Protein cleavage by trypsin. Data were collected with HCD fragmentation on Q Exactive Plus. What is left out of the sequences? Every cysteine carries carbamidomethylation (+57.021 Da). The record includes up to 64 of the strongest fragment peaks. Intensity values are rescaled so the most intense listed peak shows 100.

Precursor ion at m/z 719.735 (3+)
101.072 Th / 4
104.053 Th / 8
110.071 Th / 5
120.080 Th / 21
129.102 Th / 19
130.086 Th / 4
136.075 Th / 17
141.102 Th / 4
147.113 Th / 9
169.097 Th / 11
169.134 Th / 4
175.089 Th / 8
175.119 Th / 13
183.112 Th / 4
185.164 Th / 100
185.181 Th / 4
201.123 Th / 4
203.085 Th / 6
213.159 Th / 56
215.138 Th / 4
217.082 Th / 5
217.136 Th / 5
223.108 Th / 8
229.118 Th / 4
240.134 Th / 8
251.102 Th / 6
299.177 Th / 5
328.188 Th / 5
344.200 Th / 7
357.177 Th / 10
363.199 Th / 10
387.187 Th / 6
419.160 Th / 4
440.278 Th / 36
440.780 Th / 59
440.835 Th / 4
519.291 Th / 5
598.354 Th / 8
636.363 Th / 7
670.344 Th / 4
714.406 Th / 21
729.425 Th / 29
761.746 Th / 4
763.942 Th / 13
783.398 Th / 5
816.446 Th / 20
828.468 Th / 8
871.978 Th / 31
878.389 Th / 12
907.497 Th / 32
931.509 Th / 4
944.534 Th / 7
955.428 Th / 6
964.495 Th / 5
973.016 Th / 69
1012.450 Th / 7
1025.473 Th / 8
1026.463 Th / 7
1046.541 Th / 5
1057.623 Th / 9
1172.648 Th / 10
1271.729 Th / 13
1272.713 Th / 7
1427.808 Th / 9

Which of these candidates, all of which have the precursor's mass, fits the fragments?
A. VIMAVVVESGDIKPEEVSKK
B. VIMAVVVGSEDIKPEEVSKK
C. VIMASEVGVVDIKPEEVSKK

Selected: C, VIMASEVGVVDIKPEEVSKK. Matched b and y ions: 10 for A, 10 for B and 16 for C.

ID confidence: secure, 99%
Peaks accounted for: imm M at 104.053; y1-H2O at 129.102; y1-NH3 at 130.086; y1 at 147.113; int. MA-CO at 175.089; a2 at 185.164; int. EV-CO at 201.123; int. MA at 203.085; b2 at 213.159; int. SE at 217.082; int. EV at 229.118; int. VDI at 328.188; b3 at 344.200; int. ASEV at 387.187; int. MASE at 419.160; y11++ at 636.363; int. PEEVSK at 670.344; y13++ at 714.406; y14++ at 763.942; y7 at 816.446; y15++ at 828.468; y16++ at 871.978; y17++ at 907.497; y8 at 944.534; y18++ at 973.016; y9 at 1057.623; y10 at 1172.648; y11 at 1271.729; y13 at 1427.808